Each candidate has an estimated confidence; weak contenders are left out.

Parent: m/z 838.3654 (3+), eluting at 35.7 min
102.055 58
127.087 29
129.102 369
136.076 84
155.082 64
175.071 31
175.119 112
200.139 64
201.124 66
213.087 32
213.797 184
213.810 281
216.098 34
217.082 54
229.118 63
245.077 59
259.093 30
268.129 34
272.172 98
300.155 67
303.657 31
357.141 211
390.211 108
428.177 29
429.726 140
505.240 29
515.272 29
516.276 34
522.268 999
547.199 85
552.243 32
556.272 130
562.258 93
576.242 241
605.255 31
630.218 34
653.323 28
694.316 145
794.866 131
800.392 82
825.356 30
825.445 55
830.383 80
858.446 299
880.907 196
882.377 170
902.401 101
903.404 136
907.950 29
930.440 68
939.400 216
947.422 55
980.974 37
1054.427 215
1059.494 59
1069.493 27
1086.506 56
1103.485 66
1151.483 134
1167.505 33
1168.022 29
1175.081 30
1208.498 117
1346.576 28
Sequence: KAPGSDPFM[Oxidation]SSGQGPNGGMGDPYSR
Confidence in the match: very likely, 90%
Molecular formula: C104H157N31O38S2 | Theoretical neutral mass: 2512.0747 Da | Share of listed intensity explained: 37% | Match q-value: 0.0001 | Organism: Homo sapiens | Observed mass: 2512.074 Da | Residues whose order the peaks leave open: K1-A2, P3-D6, S10-N16, G20-D21, P22-S24
Annotation: 136.076 -> immonium Y | 175.119 -> y1 | 200.139 -> b2 | 357.141 -> internal PGSD | 505.240 -> y4-NH3 | 522.268 -> y4 | 552.243 -> b11-H2O 2+ | 556.272 -> b6 | 653.323 -> b7 | 694.316 -> y6 | 800.392 -> b8 | 825.356 -> y7 | 882.377 -> y8 | 939.400 -> y9 | 947.422 -> b9 | 1103.485 -> b11-H2O | 1346.576 -> b14-NH3

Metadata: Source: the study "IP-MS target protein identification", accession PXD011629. Conditions of this sample: material: SDS-PAGE gel band of immunoprecipitate; treatment: immunoprecipitation with monoclonal antibody; extract: antibody pull-down, in-gel digest. Proteins were proteolysed with trypsin. The method of fragmentation was HCD.